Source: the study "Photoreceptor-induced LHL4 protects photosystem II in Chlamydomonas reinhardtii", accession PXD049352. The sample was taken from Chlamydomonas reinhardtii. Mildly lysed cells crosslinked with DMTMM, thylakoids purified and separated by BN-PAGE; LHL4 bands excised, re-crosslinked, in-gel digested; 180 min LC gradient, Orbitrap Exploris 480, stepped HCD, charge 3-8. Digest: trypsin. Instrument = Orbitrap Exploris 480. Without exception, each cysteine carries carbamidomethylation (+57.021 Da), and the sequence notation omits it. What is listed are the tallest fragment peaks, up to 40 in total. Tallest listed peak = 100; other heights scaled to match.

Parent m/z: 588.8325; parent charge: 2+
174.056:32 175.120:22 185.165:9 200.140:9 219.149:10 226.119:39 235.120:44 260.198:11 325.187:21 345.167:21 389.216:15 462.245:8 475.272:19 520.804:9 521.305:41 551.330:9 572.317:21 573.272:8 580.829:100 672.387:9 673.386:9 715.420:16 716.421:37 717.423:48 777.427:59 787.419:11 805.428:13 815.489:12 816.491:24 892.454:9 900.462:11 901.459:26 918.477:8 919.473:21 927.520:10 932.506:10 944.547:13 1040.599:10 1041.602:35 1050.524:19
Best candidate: HPQVPLMNIK
Confidence in the match: very likely, 90%
Monoisotopic mass: 1175.6485 Da; Mass error: +1.7 ppm; Source protein: NmrA-like domain-containing protein (CHLRE_02g142146v5, A8JDK2); Order taken from the database: H1-P2, Q3-V4, P5-L6, M7-N8, I9-K10
Fragment annotation: b2 235.120, y2 260.198, b3-H2O 345.167, b4 462.245, b6 672.387, y6 715.420